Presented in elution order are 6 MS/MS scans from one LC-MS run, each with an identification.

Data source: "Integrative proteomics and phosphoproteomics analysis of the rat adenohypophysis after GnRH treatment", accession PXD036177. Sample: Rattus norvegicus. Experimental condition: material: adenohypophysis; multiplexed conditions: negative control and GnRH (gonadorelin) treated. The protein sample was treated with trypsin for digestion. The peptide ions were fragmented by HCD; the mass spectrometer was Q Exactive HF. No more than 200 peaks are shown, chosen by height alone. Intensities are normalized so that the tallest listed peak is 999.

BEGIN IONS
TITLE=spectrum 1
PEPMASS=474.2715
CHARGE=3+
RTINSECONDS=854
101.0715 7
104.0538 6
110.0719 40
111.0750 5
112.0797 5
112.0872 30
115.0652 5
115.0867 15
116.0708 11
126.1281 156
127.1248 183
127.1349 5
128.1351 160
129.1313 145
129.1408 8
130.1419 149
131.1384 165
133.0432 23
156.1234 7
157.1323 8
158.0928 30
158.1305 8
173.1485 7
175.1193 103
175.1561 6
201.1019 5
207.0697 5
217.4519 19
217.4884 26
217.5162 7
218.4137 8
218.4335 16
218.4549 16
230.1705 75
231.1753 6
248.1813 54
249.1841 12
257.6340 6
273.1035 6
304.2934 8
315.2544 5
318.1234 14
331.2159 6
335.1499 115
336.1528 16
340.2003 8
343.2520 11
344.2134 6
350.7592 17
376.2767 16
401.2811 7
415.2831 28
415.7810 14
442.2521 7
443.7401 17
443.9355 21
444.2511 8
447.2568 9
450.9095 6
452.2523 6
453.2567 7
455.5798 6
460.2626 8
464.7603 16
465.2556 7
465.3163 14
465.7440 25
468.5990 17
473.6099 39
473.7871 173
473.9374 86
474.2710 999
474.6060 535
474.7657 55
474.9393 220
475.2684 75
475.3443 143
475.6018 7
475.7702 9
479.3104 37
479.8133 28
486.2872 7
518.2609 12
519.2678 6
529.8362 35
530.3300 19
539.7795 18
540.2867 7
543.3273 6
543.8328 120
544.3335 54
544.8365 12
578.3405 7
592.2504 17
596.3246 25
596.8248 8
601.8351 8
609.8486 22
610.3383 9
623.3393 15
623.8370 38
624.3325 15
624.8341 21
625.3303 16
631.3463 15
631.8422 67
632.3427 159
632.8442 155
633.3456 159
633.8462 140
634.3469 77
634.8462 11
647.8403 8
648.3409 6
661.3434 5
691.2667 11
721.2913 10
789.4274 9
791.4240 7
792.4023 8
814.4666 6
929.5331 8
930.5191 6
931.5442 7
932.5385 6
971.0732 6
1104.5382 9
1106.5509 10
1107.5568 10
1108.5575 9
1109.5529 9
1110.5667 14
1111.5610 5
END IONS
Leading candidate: (+229.16)-LK(+229.16)EQEC(+57.02)R
Match probability: 99%
Alternative assignments: n/a
Mods: a TMT 6/10/11-plex tag on the N-terminus, a TMT 6/10/11-plex tag on K2 and carbamidomethylation on C6
Backbone bonds with an ion: 6 of 6
Species: Rattus norvegicus
Order not fixed by the main ion series: none
Matched peaks: imm(Q) 101.0715 | imm(R-NH3) 112.0872 | reporter 126.1281 | reporter 127.1248 | reporter 127.1349 | reporter 128.1351 | reporter 129.1313 | reporter 129.1408 | reporter 130.1419 | reporter 131.1384 | imm(C(cam)) 133.0432 | y1-NH3 158.0928 | y1 175.1193 | tag ion 230.1705 | tag ion iso1 231.1753 | a1 315.2544 | y2-NH3 318.1234 | y2 335.1499 | y2 iso1 336.1528 | b1 343.2520 | b2++ 350.7592 | b3++ 415.2831 | b3++ iso1 415.7810 | parent-NH3+++ 468.5990 | parent+++ 474.2710 | parent+++ iso1 474.6060 | parent+++ iso2 474.9393 | b4++ 479.3104 | b4++ iso1 479.8133 | y6++ 539.7795 | b5++ 543.8328 | b5++ iso1 544.3335 | b5++ iso2 544.8365 | y4 592.2504 | y5 721.2913

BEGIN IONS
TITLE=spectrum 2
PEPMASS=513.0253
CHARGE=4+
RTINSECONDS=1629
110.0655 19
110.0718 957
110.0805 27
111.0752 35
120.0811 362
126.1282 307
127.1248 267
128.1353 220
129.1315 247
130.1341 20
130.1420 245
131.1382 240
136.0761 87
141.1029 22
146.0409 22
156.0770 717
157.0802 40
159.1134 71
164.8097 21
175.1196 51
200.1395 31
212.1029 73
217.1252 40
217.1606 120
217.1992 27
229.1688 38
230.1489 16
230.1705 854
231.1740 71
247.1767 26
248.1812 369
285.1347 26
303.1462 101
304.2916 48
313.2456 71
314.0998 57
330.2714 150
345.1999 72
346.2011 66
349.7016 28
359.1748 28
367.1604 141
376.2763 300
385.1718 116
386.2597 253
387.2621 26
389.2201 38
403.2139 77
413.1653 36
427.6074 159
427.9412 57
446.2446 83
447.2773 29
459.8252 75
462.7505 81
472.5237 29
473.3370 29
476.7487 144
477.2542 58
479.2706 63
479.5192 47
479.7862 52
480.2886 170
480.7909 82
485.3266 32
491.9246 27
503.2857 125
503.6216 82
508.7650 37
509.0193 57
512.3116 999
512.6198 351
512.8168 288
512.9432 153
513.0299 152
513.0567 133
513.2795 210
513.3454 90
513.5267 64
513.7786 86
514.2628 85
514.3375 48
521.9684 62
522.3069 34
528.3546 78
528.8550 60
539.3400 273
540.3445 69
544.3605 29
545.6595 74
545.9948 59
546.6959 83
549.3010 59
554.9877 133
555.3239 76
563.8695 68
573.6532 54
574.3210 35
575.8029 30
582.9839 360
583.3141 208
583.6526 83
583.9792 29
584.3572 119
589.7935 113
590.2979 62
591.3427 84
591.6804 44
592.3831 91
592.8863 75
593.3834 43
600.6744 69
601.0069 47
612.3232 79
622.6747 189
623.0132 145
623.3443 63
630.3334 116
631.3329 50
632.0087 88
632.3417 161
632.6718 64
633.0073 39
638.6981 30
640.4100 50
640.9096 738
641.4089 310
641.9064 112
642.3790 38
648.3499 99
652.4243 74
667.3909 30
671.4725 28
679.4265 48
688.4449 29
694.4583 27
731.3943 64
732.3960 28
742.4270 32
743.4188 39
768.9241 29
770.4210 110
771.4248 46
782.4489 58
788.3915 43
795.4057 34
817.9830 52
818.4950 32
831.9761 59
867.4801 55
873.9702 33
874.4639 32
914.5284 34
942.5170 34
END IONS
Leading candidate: (+229.16)-RTGC(+57.02)TFPEK(+229.16)PNFH
Match probability: 90%
Alternative assignments: n/a
Mods: a TMT 6/10/11-plex tag on the N-terminus, carbamidomethylation on C4 and a TMT 6/10/11-plex tag on K9
Backbone bonds with an ion: 5 of 12
Species: Rattus norvegicus
Order not fixed by the main ion series: R1-T5, P7-E8, K9-N11
Matched peaks: imm(H) 110.0718 | imm(H) iso1 111.0752 | imm(F) 120.0811 | reporter 126.1282 | reporter 127.1248 | reporter 128.1353 | reporter 129.1315 | reporter 130.1341 | reporter 130.1420 | reporter 131.1382 | y1 156.0770 | y1 iso1 157.0802 | tag ion 230.1705 | tag ion iso1 231.1740 | y2-H2O 285.1347 | y2 303.1462 | internal PNF 359.1748 | b5++ 403.2139 | b6++ 476.7487 | b6++ iso1 477.2542 | parent-NH3++++ 508.7650 | parent-NH3++++ iso1 509.0193 | y7++ 549.3010 | b11+++ 582.9839 | b11+++ iso1 583.3141 | b11+++ iso2 583.6526 | internal PEK(+229.16) 584.3572 | b8++ 589.7935 | b8++ iso1 590.2979 | b12+++ 632.0087 | b12+++ iso1 632.3417 | b12+++ iso2 632.6718 | b12+++ iso3 633.0073 | b5-NH3 788.3915 | b11++ 873.9702 | b11++ iso1 874.4639

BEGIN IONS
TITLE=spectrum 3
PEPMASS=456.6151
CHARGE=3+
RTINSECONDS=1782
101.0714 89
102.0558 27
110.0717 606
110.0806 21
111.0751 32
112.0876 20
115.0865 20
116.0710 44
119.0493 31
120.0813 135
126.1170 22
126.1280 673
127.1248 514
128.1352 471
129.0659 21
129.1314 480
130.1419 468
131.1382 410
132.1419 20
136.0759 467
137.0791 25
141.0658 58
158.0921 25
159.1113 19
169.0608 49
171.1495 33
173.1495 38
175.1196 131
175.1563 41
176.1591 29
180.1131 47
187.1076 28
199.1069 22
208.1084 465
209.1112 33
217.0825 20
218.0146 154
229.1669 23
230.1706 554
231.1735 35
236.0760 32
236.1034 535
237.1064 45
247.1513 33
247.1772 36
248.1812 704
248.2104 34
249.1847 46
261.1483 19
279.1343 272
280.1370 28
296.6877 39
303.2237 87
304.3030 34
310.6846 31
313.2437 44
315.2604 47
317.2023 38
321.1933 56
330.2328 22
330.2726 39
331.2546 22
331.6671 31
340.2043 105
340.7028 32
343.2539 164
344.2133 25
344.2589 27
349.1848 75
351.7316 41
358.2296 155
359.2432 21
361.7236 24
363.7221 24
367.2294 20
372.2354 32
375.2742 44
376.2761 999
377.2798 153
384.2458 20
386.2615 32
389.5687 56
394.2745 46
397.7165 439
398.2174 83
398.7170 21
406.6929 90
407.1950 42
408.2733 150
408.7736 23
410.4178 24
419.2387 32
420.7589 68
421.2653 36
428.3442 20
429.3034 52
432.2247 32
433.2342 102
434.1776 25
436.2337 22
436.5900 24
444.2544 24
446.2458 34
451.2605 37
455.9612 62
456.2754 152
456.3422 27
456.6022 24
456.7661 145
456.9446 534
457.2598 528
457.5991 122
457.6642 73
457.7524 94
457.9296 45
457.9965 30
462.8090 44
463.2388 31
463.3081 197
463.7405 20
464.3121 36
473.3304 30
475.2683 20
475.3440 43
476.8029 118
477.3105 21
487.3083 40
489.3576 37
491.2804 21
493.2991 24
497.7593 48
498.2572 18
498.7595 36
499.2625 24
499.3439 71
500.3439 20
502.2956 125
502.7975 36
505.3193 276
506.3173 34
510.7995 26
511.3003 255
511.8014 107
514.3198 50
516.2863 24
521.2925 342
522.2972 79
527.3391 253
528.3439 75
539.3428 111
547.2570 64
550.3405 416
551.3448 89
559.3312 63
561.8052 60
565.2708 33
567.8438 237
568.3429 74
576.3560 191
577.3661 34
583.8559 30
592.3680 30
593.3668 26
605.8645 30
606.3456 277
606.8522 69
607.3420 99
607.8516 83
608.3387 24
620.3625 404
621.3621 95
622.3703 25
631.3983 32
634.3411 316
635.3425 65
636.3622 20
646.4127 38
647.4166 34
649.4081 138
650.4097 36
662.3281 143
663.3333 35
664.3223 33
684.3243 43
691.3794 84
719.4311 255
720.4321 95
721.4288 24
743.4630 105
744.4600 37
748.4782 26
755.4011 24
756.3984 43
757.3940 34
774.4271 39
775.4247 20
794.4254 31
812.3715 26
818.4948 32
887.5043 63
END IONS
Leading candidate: (+229.16)-QYVVVSSK(+229.16)
Match probability: 99%
Alternative assignments: n/a
Mods: a TMT 6/10/11-plex tag on the N-terminus and a TMT 6/10/11-plex tag on K8
Backbone bonds with an ion: 7 of 7
Species: Rattus norvegicus
Order not fixed by the main ion series: none
Matched peaks: imm(Q) 101.0714 | reporter 126.1170 | reporter 126.1280 | reporter 127.1248 | reporter 128.1352 | reporter 129.1314 | reporter 130.1419 | reporter 131.1382 | reporter iso1 132.1419 | imm(Y) 136.0759 | imm(Y) iso1 137.0791 | tag ion 230.1706 | tag ion iso1 231.1735 | a1 330.2328 | b1 358.2296 | y1 376.2761 | y1 iso1 377.2798 | y2 463.3081 | y2 iso1 464.3121 | a2 493.2991 | b2 521.2925 | b2 iso1 522.2972 | y3 550.3405 | y3 iso1 551.3448 | a3 592.3680 | b3 620.3625 | b3 iso1 621.3621 | b3 iso2 622.3703 | y4-H2O 631.3983 | y4 649.4081 | y4 iso1 650.4097 | b4 719.4311 | b4 iso1 720.4321 | b4 iso2 721.4288 | y5 748.4782 | b5 818.4948

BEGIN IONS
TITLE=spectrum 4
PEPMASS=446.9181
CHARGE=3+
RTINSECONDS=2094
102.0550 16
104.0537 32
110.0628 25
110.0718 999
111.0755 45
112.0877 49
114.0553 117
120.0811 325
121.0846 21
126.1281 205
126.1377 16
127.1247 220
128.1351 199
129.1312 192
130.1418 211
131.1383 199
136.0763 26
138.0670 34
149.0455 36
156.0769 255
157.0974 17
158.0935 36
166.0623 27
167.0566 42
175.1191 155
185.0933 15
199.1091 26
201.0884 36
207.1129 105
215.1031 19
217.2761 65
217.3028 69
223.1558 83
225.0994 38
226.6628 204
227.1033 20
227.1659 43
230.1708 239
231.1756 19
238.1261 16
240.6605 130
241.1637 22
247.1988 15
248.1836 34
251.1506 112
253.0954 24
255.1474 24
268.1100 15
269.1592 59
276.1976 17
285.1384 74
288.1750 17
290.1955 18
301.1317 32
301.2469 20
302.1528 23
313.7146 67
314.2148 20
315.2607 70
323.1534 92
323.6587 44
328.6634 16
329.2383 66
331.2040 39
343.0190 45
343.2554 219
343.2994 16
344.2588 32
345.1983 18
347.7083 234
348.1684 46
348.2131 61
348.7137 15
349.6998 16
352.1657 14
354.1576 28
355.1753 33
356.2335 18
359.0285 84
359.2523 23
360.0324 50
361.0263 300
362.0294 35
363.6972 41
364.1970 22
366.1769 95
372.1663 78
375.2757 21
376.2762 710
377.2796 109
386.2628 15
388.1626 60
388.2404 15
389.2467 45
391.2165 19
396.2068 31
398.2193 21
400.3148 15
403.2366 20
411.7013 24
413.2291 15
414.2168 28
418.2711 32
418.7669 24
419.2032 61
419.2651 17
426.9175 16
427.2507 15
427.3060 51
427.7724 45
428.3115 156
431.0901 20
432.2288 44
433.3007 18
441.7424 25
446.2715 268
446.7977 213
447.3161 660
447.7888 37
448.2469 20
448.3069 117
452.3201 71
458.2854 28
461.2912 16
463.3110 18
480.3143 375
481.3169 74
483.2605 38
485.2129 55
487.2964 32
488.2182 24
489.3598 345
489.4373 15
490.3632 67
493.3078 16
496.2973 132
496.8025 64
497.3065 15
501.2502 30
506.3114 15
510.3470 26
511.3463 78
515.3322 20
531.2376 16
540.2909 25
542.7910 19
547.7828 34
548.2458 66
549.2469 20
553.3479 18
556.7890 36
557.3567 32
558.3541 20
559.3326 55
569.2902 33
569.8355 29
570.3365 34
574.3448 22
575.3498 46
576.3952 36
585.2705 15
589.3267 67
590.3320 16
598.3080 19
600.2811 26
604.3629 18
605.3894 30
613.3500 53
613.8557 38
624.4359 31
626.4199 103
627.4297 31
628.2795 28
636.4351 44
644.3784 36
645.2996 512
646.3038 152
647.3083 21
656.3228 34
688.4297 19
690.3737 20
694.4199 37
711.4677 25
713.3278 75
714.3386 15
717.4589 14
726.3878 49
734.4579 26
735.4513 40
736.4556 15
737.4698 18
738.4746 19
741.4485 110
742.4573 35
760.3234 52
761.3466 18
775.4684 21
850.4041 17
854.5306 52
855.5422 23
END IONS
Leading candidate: (+42.01)-ASFHLDHLK(+229.16)
Match probability: 99%
Alternative assignments: n/a
Mods: acetylation on the N-terminus and a TMT 6/10/11-plex tag on K9
Backbone bonds with an ion: 8 of 8
Species: Rattus norvegicus
Order not fixed by the main ion series: none
Matched peaks: imm(H) 110.0718 | imm(H) iso1 111.0755 | b1 114.0553 | imm(F) 120.0811 | imm(F) iso1 121.0846 | reporter 126.1281 | reporter 127.1247 | reporter 128.1351 | reporter 129.1312 | reporter 130.1418 | reporter 131.1383 | b2 201.0884 | tag ion 230.1708 | tag ion iso1 231.1756 | y3++ 313.7146 | y3++ iso1 314.2148 | y6+++ 331.2040 | internal SFH-H2O 354.1576 | y1-NH3 359.2523 | internal HLD 366.1769 | internal SFH 372.1663 | y1 376.2762 | y1 iso1 377.2796 | internal FHL 398.2193 | y5-H2O++ 418.7669 | y5-H2O++ iso1 419.2651 | y5++ 427.7724 | b4 485.2129 | y6-H2O++ 487.2964 | y2 489.3598 | y2 iso1 490.3632 | y6++ 496.2973 | y6++ iso1 496.8025 | y6++ iso2 497.3065 | y7++ 569.8355 | y7++ iso1 570.3365 | b5 598.3080 | y8++ 613.3500 | y8++ iso1 613.8557 | y3 626.4199 | b6 713.3278 | y4 741.4485 | y4 iso1 742.4573 | y5 854.5306

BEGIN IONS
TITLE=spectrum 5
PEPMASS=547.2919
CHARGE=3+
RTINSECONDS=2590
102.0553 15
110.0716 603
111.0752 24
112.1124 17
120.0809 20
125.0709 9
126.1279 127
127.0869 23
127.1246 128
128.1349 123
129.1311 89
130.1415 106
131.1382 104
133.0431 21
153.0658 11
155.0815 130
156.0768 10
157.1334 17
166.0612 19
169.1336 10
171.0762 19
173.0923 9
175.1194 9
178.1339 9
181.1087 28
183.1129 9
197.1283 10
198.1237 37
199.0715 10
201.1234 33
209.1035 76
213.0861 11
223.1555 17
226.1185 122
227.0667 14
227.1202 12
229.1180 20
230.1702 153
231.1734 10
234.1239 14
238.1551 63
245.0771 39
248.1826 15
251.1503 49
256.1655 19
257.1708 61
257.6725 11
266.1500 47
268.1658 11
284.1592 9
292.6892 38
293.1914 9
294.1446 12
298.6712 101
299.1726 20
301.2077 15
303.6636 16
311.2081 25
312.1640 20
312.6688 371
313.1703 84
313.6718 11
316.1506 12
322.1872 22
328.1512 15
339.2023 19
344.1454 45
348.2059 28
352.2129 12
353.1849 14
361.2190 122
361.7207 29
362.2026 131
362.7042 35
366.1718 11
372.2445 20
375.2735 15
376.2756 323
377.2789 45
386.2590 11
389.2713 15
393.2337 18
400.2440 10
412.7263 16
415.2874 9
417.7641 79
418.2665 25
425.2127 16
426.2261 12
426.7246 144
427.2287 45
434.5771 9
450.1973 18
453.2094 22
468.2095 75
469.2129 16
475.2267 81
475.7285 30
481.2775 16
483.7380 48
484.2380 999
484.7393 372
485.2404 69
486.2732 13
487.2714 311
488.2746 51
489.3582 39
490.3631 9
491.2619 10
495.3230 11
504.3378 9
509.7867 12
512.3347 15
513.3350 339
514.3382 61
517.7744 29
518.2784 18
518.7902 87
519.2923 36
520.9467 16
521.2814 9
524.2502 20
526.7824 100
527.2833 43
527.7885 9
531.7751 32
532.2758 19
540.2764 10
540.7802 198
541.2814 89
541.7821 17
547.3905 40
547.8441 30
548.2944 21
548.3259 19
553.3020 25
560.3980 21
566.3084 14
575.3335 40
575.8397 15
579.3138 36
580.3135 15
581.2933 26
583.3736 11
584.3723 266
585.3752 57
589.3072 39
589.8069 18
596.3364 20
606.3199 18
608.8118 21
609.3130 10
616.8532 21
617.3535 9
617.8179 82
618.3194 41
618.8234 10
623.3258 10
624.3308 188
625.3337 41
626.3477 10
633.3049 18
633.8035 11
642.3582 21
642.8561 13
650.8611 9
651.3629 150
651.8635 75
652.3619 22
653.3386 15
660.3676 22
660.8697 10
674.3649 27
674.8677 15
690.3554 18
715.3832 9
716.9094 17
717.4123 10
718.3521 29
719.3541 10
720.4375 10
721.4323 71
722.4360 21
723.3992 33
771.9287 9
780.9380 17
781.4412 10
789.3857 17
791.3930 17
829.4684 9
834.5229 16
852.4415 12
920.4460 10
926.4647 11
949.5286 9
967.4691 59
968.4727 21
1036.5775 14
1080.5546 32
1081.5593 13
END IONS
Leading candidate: (+229.16)-YWPDEC(+57.02)ALK(+229.16)
Match probability: 90%
Alternative assignments: n/a
Mods: a TMT 6/10/11-plex tag on the N-terminus, carbamidomethylation on C6 and a TMT 6/10/11-plex tag on K9
Backbone bonds with an ion: 6 of 8
Order not fixed by the main ion series: P3-D4, E5-C6
Matched peaks: imm(E) 102.0553 | reporter 126.1279 | reporter 127.1246 | reporter 128.1349 | reporter 129.1311 | reporter 130.1415 | reporter 131.1382 | imm(C(cam)) 133.0431 | tag ion 230.1702 | tag ion iso1 231.1734 | y1 376.2756 | y1 iso1 377.2789 | b1 393.2337 | y2 489.3582 | y2 iso1 490.3631 | y3 560.3980 | b2 579.3138 | b2 iso1 580.3135 | b4 791.3930

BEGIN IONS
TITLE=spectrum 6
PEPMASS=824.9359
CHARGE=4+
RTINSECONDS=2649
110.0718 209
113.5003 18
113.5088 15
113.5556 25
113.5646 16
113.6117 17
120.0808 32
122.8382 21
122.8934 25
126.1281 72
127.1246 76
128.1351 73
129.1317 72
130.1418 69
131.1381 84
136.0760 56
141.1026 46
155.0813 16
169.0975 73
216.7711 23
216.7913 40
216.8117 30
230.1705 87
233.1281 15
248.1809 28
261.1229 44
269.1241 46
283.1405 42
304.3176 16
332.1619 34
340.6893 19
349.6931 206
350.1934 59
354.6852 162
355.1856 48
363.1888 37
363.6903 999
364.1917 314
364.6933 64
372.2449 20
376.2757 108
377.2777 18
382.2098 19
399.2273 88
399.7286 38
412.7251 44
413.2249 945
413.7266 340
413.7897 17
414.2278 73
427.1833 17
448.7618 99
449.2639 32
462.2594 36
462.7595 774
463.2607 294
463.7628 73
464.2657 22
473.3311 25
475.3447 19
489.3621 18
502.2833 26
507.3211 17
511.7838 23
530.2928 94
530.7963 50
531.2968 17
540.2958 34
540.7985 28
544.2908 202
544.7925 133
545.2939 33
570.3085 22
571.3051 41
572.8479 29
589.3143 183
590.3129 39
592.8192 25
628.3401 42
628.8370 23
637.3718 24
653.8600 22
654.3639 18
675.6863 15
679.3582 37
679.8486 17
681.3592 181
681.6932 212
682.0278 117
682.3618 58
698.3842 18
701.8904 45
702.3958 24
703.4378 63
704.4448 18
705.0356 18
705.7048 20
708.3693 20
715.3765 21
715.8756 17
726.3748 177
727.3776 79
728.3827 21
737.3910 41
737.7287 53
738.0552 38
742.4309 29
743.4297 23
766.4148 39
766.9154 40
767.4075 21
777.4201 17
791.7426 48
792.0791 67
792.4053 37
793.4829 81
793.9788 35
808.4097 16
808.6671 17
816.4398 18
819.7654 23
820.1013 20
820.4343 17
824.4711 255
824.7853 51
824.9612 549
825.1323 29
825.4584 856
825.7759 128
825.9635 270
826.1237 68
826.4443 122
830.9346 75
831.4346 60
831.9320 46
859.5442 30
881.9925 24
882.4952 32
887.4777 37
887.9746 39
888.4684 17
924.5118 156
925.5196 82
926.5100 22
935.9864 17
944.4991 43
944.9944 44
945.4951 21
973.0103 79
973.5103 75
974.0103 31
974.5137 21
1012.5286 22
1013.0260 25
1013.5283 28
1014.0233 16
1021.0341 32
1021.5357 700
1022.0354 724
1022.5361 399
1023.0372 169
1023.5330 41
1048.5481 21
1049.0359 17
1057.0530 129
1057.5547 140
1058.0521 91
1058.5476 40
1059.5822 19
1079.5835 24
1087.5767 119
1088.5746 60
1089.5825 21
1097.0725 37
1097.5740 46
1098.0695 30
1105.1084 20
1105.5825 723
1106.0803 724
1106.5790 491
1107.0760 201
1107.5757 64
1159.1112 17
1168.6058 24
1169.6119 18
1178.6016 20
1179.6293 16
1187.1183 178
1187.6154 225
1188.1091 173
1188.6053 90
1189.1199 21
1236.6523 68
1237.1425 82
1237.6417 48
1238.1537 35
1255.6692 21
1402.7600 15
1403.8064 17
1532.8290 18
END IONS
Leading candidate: (+229.16)-SNASHVVYPAPGNLEEEEWVRPVMK(+229.16)
Match probability: 99%
Alternative assignments: n/a
Mods: a TMT 6/10/11-plex tag on the N-terminus and a TMT 6/10/11-plex tag on K25
Backbone bonds with an ion: 20 of 24
Order not fixed by the main ion series: S1-A3, W19-V20, P22-V23
Matched peaks: imm(H) 110.0718 | reporter 126.1281 | reporter 127.1246 | reporter 128.1351 | reporter 129.1317 | reporter 130.1418 | reporter 131.1381 | imm(Y) 136.0760 | internal PA-CO 141.1026 | internal PG 155.0813 | internal PA 169.0975 | tag ion 230.1705 | internal YP-CO 233.1281 | internal YP 261.1229 | internal PGN 269.1241 | internal YPA 332.1619 | b5-H2O++ 354.6852 | b5-H2O++ iso1 355.1856 | b5++ 363.6903 | b5++ iso1 364.1917 | b5++ iso2 364.6933 | y1 376.2757 | y1 iso1 377.2777 | internal PGNL 382.2098 | b6++ 413.2249 | b6++ iso1 413.7266 | b6++ iso2 414.2278 | b7++ 462.7595 | b7++ iso1 463.2607 | b7++ iso2 463.7628 | b7++ iso3 464.2657 | b3 502.2833 | y2 507.3211 | b8++ 544.2908 | b8++ iso1 544.7925 | b8++ iso2 545.2939 | b4-H2O 571.3051 | y7++ 572.8479 | b4 589.3143 | b4 iso1 590.3129 | b9++ 592.8192 | b10++ 628.3401 | b10++ iso1 628.8370 | y8++ 637.3718 | y15+++ 681.3592 | y15+++ iso1 681.6932 | y15+++ iso2 682.0278 | y15+++ iso3 682.3618 | a5 698.3842 | y9++ 701.8904 | y9++ iso1 702.3958 | y4 703.4378 | y4 iso1 704.4448 | y16+++ 705.0356 | b5-H2O 708.3693 | b5 726.3748 | b5 iso1 727.3776 | b5 iso2 728.3827 | y17+++ 737.3910 | y17+++ iso1 737.7287 | y10++ 766.4148 | y10++ iso1 766.9154 | y18+++ 791.7426 | y18+++ iso1 792.0791 | b6-NH3 808.4097 | y11++ 830.9346 | y11++ iso1 831.4346 | y11++ iso2 831.9320 | y5 859.5442 | y12++ 887.4777 | y12++ iso1 887.9746 | y12++ iso2 888.4684 | b7 924.5118 | b7 iso1 925.5196 | y13-NH3++ 935.9864 | y13++ 944.4991 | y13++ iso1 944.9944 | y13++ iso2 945.4951 | y14++ 973.0103 | y14++ iso1 973.5103 | y14++ iso2 974.0103 | y14++ iso3 974.5137 | y15-H2O++ 1012.5286 | y15-H2O++ iso1 1013.0260 | y15-H2O++ iso2 1013.5283 | y15-H2O++ iso3 1014.0233 | y15++ 1021.5357 | y15++ iso1 1022.0354 | y15++ iso2 1022.5361 | y15++ iso3 1023.0372 | y16-NH3++ 1048.5481 | y16++ 1057.0530 | y16++ iso1 1057.5547 | y16++ iso2 1058.0521 | y16++ iso3 1058.5476 | a8 1059.5822 | b8 1087.5767 | b8 iso1 1088.5746 | b8 iso2 1089.5825 | y17-NH3++ 1097.0725 | y17-NH3++ iso1 1097.5740 | y17-NH3++ iso2 1098.0695 | y17++ 1105.5825 | y17++ iso1 1106.0803 | y17++ iso2 1106.5790 | y17++ iso3 1107.0760 | y18-NH3++ 1178.6016 | y18++ 1187.1183 | y18++ iso1 1187.6154 | y18++ iso2 1188.1091 | y18++ iso3 1188.6053 | y19++ 1236.6523 | b10 1255.6692 | y9 1402.7600